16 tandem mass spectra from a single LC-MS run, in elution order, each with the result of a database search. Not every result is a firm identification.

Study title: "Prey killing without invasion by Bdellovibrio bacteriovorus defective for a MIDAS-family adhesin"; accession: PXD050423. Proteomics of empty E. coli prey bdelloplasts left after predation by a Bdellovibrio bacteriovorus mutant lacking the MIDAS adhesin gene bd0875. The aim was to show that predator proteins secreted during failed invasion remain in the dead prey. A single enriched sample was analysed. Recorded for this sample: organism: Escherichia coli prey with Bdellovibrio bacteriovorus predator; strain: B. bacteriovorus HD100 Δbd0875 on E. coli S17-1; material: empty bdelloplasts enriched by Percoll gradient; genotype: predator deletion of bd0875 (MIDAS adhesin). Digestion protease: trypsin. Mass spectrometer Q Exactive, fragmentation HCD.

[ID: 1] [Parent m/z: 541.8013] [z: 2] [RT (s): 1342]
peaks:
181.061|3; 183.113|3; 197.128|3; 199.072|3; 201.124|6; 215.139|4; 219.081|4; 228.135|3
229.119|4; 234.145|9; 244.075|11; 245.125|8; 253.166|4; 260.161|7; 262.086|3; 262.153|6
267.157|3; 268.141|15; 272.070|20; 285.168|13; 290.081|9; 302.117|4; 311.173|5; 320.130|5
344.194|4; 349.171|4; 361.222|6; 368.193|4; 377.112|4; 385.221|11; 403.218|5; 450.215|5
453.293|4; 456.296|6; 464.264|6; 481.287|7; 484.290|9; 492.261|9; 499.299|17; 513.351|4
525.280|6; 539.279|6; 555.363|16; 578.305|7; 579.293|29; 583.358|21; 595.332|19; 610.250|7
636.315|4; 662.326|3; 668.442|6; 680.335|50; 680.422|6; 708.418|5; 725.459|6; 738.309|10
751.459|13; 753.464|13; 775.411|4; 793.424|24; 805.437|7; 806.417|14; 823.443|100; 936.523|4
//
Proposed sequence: QRPVNLDLQ, 99%
Peak assignments:
mz,ion
823.443,b7
595.332,b5
268.141,b2-NH3
806.417,b7-NH3
285.168,b2
260.161,y2
578.305,b5-NH3
805.437,b7-H2O
481.287,b4
539.279,int PVNLD
680.422,a6
464.264,b4-NH3
311.173,int PVN
403.218,b7-H2O²⁺
708.418,b6
936.523,b8
453.293,a4
267.157,b2-H2O

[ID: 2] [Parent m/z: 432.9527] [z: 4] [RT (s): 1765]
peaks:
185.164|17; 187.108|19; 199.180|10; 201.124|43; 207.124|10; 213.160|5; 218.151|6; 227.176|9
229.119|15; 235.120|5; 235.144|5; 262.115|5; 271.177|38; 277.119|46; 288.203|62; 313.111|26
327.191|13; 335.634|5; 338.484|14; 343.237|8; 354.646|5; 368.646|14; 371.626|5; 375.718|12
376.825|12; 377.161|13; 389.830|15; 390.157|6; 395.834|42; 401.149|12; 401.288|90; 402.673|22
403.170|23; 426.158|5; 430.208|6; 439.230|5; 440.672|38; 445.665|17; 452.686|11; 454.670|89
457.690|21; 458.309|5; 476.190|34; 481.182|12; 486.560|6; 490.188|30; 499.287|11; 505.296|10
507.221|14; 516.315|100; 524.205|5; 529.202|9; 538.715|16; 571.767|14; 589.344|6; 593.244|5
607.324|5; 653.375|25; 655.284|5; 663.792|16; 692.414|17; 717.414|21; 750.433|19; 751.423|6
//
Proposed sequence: GDVISDGPEAPHDILR with a calcium ion in place of two protons (+37.947 Da); the site is not settled, 40%
Peak assignments:
mz,ion
516.315,y4
401.288,y3
288.203,y2
271.177,y2-NH3
653.375,y5
750.433,y6
663.792,y12-H2O²⁺
571.767,y10²⁺
327.191,y5²⁺
375.718,y6²⁺
499.287,y4-NH3
486.560,y13³⁺

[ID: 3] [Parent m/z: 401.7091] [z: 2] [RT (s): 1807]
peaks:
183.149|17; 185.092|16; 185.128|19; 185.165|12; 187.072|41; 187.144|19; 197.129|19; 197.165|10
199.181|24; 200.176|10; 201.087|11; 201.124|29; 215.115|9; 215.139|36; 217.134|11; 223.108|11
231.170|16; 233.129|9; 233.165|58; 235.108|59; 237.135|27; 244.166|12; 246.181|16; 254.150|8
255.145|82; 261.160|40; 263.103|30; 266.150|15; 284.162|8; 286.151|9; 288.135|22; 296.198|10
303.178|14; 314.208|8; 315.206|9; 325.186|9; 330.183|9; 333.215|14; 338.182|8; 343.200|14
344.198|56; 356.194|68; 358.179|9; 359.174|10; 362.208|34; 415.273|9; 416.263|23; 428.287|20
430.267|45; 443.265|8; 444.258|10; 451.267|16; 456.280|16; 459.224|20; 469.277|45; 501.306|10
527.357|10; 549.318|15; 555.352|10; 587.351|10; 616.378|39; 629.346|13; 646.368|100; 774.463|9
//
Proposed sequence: ADFLTVH, 95%
Peak assignments:
mz,ion
255.145,y2
356.194,y3
469.277,y4
187.072,b2
237.135,y2-H2O
451.267,y4-H2O
338.182,y3-H2O

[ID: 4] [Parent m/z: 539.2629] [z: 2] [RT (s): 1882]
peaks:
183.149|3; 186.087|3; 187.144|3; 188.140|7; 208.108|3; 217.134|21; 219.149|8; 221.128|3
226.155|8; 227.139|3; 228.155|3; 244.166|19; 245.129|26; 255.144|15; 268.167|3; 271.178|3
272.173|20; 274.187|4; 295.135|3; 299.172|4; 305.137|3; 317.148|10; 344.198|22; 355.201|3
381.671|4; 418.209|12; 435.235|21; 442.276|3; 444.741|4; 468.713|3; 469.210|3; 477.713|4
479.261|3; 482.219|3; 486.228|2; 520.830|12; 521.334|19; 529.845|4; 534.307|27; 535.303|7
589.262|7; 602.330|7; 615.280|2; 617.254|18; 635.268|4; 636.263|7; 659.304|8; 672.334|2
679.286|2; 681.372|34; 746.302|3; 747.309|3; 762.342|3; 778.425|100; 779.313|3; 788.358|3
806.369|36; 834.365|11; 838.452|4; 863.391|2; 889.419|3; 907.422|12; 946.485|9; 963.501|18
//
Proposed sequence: GLTFTYEPK with a sodium ion in place of a proton (+21.982 Da); the site is not settled, 90%
Peak assignments:
mz,ion
806.369,y6
244.166,y2
907.422,y7
834.365,b7
659.304,y5
226.155,y2-H2O
788.358,y6-H2O
889.419,y7-H2O
227.139,y2-NH3

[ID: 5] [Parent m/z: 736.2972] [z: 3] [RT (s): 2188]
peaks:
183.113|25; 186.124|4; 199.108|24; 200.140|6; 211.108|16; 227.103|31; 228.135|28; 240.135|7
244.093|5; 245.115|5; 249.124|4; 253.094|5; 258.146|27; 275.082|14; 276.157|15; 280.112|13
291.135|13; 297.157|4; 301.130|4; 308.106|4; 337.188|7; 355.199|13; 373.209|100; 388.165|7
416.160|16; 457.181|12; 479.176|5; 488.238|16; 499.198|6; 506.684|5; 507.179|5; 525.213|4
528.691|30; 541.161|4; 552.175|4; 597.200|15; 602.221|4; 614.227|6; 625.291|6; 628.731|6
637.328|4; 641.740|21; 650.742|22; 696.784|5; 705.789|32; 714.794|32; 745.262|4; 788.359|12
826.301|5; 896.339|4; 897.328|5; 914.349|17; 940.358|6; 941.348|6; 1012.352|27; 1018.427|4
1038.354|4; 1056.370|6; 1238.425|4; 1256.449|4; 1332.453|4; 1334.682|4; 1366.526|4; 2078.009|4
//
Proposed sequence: INC[+57.0215]FEDPAFTADYHDPEK plus a calcium ion in place of two protons (+37.947 Da), site not determined, 90%
Peak assignments:
mz,ion
373.209,y3
714.794,y12²⁺
705.789,y12-H2O²⁺
227.103,int PE
228.135,b2
258.146,y2-H2O
1012.352,y8
199.108,int PE-CO
211.108,b2-NH3
416.160,int YHD
488.238,y4
276.157,y2
275.082,int NC[+57.0215]
280.112,int C[+57.0215]F-CO
355.199,y3-H2O
788.359,y6
388.165,b3
200.140,a2
625.291,y5
941.348,y7
253.094,int HD
506.684,y8²⁺
552.175,int C[+57.0215]FED
308.106,int C[+57.0215]F
301.130,int YH
249.124,int FT

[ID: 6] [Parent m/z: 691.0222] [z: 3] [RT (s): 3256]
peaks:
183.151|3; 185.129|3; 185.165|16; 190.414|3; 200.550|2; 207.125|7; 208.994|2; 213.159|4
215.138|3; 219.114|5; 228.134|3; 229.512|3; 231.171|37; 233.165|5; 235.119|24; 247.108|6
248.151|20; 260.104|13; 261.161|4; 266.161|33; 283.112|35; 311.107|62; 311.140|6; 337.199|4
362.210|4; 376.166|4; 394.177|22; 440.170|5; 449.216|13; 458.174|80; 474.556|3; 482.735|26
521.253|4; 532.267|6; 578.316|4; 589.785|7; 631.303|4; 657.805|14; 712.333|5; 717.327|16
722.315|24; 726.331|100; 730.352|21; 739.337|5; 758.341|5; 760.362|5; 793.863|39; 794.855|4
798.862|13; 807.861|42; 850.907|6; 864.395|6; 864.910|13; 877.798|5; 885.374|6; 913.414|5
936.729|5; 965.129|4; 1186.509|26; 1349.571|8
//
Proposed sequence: HKAEYTPHVDTGDYIIVL, 99%
Peak assignments:
mz,ion
726.331,b13²⁺
807.861,b14²⁺
231.171,y2
266.161,b2
482.735,b8²⁺
235.119,int PH
730.352,b6
248.151,b2-H2O
717.327,b13-H2O²⁺
798.862,b14-H2O²⁺
449.216,b4-NH3
589.785,b10²⁺
207.125,int PH-CO
532.267,b9²⁺
864.395,b15²⁺
712.333,b6-H2O
631.303,b11-H2O²⁺
213.159,y2-H2O
337.199,b3

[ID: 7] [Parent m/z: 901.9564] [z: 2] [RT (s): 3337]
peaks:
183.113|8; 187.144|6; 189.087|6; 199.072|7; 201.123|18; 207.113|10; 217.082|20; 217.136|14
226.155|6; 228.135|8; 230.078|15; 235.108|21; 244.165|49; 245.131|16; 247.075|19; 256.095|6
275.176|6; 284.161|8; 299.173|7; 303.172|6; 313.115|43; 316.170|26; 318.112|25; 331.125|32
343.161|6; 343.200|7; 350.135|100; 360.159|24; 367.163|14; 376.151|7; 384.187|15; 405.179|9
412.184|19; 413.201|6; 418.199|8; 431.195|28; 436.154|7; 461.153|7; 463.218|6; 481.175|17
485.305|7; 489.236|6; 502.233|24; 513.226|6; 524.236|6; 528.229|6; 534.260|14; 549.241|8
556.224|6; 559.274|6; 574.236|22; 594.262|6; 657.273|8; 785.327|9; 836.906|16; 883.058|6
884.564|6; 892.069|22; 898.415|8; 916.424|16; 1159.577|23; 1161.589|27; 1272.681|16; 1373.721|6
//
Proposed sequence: GGDTVTLN[+0.9840]ETDLTQIPK, 80%
Peak assignments:
mz,ion
244.165,y2
313.115,b4-H2O
331.125,b4
1159.577,y10
412.184,b5-H2O
1272.681,y11
230.078,b3
343.200,int LTQ
461.153,int N[+0.9840]ETD
485.305,y4
513.226,b6-H2O
226.155,y2-H2O
1373.721,y12

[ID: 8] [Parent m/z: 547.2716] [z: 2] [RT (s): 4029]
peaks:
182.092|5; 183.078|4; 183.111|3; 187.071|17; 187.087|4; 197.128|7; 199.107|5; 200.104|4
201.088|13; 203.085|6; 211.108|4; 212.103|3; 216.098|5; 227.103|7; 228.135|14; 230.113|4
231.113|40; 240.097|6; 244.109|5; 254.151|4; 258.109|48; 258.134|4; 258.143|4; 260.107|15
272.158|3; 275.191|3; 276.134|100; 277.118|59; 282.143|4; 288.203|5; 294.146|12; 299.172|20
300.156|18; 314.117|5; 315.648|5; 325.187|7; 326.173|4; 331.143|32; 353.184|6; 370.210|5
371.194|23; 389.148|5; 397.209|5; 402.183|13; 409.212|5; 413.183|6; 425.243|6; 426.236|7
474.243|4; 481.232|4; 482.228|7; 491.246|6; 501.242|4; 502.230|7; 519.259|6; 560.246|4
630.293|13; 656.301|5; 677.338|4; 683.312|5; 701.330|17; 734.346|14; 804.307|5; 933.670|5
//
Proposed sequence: LGEAMQAVQF, 99%
Peak assignments:
mz,ion
276.134,y2-H2O
277.118,y2-NH3
258.109,int GEA
331.143,int AMQ
371.194,b4
299.172,int QAV
300.156,b3
701.330,b7
402.183,int AMQA
630.293,b6
294.146,y2
502.230,b5
353.184,b4-H2O
240.097,int GEA-H2O
389.148,int GEAM
282.143,b3-H2O
474.243,a5
272.158,a3

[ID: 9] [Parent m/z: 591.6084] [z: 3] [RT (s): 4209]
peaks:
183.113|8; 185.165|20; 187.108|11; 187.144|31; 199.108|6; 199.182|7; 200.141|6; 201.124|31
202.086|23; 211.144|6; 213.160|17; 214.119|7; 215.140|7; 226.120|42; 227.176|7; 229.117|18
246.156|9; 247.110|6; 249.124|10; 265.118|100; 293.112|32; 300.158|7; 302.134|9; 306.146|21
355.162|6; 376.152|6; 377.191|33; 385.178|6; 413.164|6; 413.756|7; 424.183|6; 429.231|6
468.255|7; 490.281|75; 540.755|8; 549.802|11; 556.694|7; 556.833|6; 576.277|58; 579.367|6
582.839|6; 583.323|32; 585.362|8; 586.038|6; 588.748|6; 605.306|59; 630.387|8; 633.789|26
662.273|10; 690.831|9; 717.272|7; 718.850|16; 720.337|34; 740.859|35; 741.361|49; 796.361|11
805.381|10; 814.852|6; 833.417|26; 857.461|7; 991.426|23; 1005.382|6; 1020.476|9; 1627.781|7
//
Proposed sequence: unassigned

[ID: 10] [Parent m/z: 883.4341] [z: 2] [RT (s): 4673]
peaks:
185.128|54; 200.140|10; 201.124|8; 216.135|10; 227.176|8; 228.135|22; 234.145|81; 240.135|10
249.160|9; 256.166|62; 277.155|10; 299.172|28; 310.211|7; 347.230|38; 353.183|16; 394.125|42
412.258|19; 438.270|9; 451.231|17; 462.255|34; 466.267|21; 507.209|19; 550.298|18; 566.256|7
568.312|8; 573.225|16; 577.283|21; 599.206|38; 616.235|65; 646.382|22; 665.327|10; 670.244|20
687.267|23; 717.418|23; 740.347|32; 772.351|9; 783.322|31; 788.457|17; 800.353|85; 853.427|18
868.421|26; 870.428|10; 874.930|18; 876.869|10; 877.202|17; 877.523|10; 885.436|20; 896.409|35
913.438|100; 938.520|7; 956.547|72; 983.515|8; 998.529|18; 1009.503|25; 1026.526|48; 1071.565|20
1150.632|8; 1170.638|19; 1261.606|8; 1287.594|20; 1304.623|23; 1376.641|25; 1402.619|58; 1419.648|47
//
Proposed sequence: [+43.0058]-DRGEDALIIYDDLSK, 65%
Peak assignments:
mz,ion
913.438,b8
800.353,b7
234.145,y2
616.235,b5
1402.619,b12-NH3
185.128,int AL
1026.526,b9
1419.648,b12
394.125,int YDD
599.206,b5-NH3
347.230,y3
896.409,b8-NH3
462.255,y4
740.347,y6
783.322,b7-NH3
1009.503,b9-NH3
687.267,b6
1304.623,b11
577.283,y5
670.244,b6-NH3
1287.594,b11-NH3
507.209,int IYDD
853.427,y7
874.930,precursor-NH3²⁺
998.529,a9
216.135,y2-H2O
277.155,int IY
249.160,int IY-CO
201.124,int LS
227.176,int LI
1150.632,y10

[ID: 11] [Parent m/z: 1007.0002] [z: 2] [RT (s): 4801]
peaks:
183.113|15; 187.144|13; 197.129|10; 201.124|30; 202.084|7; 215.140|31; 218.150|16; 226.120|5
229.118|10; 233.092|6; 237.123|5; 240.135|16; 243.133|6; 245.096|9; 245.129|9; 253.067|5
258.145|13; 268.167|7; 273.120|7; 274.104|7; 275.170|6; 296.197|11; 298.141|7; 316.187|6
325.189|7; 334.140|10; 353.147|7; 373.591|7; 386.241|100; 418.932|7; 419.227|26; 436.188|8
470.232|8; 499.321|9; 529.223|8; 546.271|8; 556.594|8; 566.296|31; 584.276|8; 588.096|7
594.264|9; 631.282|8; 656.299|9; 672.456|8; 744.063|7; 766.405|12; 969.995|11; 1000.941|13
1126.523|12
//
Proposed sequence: VTLTGDANLDMNSLFGSQK selected as M+2, 90%
Peak assignments:
mz,ion
566.296,y5
201.124,b2
419.227,y4
183.113,b2-H2O
258.145,y2-NH3
766.405,y7
1126.523,y10
296.197,b3-H2O
273.120,int GSQ
274.104,int TGD
316.187,int TLT
275.170,y2

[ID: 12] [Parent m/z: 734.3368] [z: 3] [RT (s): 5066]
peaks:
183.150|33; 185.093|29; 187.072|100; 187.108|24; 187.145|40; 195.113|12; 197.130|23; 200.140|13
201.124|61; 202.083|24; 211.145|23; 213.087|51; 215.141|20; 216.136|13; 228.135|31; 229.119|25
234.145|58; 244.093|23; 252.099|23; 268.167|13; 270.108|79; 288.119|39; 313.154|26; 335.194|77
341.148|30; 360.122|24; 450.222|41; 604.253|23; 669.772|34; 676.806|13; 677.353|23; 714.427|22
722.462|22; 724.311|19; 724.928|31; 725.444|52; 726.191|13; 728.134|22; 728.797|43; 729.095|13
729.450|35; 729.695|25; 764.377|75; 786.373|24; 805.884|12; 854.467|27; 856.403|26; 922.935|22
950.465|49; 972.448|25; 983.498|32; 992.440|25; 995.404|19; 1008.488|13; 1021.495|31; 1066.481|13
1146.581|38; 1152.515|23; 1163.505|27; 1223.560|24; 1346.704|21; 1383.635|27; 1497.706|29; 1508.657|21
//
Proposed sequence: no reliable match

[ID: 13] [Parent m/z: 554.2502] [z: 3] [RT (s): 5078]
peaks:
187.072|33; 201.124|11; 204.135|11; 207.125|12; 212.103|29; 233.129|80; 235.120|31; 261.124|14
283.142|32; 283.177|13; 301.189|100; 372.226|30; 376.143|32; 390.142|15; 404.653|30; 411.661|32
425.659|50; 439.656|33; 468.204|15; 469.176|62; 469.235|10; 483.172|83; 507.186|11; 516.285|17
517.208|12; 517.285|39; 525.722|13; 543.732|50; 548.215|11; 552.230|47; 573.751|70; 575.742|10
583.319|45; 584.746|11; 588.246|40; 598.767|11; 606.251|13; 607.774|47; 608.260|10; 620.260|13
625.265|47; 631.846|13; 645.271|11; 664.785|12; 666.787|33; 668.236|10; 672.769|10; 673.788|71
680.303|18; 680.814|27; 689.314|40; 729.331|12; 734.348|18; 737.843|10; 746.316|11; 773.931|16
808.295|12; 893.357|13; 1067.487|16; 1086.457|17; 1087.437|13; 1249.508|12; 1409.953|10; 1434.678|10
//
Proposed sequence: DAPYFGFEIPNAPGK + a calcium ion in place of two protons (+37.947 Da) (site open), 90%
Peak assignments:
mz,ion
301.189,y3
607.774,y11²⁺
583.319,y6
689.314,y12²⁺
187.072,b2
283.142,int PNA
372.226,y4
680.303,y12-H2O²⁺
1067.487,y10
283.177,y3-H2O
729.331,y13-NH3²⁺
204.135,y2
737.843,y13²⁺

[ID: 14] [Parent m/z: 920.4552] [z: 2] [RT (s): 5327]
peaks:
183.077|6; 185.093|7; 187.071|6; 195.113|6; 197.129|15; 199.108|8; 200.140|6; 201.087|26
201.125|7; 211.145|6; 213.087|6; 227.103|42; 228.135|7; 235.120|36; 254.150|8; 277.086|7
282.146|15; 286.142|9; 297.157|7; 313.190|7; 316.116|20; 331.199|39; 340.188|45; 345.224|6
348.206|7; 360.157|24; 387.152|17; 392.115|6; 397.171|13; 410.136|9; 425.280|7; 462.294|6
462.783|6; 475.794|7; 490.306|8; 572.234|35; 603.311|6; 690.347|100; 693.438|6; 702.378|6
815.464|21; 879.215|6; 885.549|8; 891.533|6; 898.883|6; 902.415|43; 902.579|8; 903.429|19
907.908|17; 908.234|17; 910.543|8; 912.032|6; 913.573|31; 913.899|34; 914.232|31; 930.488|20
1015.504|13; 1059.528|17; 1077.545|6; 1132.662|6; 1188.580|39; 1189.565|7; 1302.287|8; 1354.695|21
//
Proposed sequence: EAVDAPEIIPDPFDPSK, 90%
Peak assignments:
mz,ion
690.347,y6
340.188,int PEI
902.415,y8
331.199,y3
572.234,int PDPFD
201.087,b2
360.157,int DPF
1354.695,y12
282.146,b3-H2O
1015.504,y9
397.171,b4-H2O
286.142,int AVD
313.190,y3-H2O
183.077,b2-H2O

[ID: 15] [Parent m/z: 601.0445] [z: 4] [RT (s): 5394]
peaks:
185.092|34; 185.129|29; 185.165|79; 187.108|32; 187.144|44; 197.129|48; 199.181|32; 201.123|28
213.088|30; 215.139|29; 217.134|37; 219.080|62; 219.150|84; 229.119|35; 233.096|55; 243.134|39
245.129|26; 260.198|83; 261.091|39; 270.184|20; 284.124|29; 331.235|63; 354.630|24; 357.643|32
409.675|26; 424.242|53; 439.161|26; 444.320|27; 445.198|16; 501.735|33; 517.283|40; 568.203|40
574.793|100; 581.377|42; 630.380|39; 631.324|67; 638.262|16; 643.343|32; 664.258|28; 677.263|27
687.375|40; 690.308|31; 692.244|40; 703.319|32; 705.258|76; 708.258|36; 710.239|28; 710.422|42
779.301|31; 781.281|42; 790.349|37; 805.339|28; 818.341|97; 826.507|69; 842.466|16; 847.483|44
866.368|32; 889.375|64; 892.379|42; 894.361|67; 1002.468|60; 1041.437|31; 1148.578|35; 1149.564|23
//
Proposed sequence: DMGGLPDALFVIDADHEHIAIK + an aluminium ion in place of three protons (+23.958 Da) (site open), 90%
Peak assignments:
mz,ion
574.793,y10²⁺
260.198,y2
894.361,b9
631.324,y11²⁺
331.235,y3
219.080,a2
424.242,y7²⁺
847.483,y7
710.422,y6
581.377,y5
781.281,b8
517.283,y9²⁺
1148.578,y10
866.368,a9
1041.437,b10
710.239,b7
444.320,y4
439.161,int DADH

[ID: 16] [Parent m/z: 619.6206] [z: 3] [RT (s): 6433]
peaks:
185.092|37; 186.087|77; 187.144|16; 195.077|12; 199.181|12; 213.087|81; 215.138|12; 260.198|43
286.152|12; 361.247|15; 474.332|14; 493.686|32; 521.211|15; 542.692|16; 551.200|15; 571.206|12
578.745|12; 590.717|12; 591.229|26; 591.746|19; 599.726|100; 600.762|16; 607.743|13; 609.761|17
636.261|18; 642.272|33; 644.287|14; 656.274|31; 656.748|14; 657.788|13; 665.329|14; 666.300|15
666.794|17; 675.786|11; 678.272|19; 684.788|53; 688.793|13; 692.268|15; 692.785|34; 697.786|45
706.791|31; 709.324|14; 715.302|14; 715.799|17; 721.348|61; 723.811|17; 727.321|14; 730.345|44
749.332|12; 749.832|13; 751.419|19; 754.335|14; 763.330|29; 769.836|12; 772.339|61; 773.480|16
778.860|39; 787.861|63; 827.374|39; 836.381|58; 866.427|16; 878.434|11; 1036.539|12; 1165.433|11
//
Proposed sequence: ANPDMSAMVEGIELTLK + a calcium ion in place of two protons (+37.947 Da) (site open), 40%
Peak assignments:
mz,ion
186.087,b2
787.861,y14²⁺
721.348,y13-H2O²⁺
836.381,y15²⁺
730.345,y13²⁺
260.198,y2
827.374,y15-H2O²⁺
778.860,y14-H2O²⁺
773.480,y7
361.247,y3
474.332,y4